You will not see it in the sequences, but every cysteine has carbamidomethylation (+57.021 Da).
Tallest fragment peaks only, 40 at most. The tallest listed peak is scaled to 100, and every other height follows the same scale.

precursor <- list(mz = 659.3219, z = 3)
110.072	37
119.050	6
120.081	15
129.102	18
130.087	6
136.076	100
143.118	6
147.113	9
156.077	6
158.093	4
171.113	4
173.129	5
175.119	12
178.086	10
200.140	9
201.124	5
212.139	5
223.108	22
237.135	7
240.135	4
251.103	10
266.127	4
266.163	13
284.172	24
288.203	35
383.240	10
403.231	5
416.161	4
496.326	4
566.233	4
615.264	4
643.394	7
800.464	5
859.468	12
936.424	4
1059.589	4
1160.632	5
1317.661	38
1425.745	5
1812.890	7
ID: YSGDQHQTSLSEFIVHK (prob. 99%)
Modifications: none; Chemical formula: C87H130N24O29; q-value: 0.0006; From protein: DnaJ homolog subfamily C member 13 isoform X1 (LOC118265857, A0A9R0DP39); Residues: 228-244; Taxon: Spodoptera frugiperda; Order not shown by the fragments: G3-Q5, H6-Q7, S9-L10, S11-E12
Fragment ions:
147.113  y1
284.172  y2
383.240  y3
496.326  y4
643.394  y5
859.468  y7
1059.589  y9
1160.632  y10
1425.745  y12
1812.890  y16
251.103  b2
129.102  y1-H2O
130.087  y1-NH3
266.163  y2-H2O
223.108  a2
173.129  int. SL-CO
201.124  int. SL
237.135  int. VH
266.127  int. QH
110.072  imm. H
120.081  imm. F
136.076  imm. Y

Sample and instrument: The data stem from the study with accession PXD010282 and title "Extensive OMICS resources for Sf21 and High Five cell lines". Organisms in this study: Spodoptera frugiperda and Trichoplusia ni. Recorded for this sample: strain: Sf21; material: cells; extract: tryptic peptides, high pH reversed-phase prefractionated; method: MaxQuant Andromeda peak list, HCD FTMS. Digestion protease: trypsin. The peak lists were processed by MaxQuant, which moves fragments of known charge to their 1+ m/z.